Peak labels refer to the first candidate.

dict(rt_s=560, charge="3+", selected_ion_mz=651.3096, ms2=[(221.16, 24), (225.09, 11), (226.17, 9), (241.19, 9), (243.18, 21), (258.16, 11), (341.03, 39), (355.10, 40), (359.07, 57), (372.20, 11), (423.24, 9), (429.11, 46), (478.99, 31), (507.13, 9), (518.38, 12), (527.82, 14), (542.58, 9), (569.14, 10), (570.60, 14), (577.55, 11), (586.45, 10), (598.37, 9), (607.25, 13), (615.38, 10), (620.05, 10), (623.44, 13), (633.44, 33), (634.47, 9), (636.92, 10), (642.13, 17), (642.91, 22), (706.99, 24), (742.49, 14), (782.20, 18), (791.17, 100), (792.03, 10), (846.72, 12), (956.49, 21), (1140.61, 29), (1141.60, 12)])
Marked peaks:
225.09 b(3)-18
243.18 b(3)
355.10 b(4)-17
372.20 b(4)
429.11 y(12)^3
478.99 y(8)^2
518.38 y(4)
527.82 y(16)^3
615.38 y(5)-18
633.44 y(5)
634.47 y(5)+i
642.91 y(12)^2
706.99 y(14)^2
742.49 y(15)^2
791.17 y(16)^2
956.49 y(8)
1140.61 y(10)
1141.60 y(10)+i
Assignment: GGQEPAGAGSPSPPEDRNTK
Confidence: 90%
Elemental formula: C79H126N26O32
Calculated monoisotopic mass: 1950.9031 Da
Matched intensity: 58%
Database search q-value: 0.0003
Stretches of unproven order: G1-Q3, G7-A8, G9-S10, P11-S12, P13-E15, R17-K20

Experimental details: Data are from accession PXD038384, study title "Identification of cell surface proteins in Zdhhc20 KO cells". Source species: Mus musculus. Digestion of the proteins employed trypsin. Instrument: Orbitrap Fusion Lumos, HCD. Expect fragment mass errors of up to 0.5 m/z.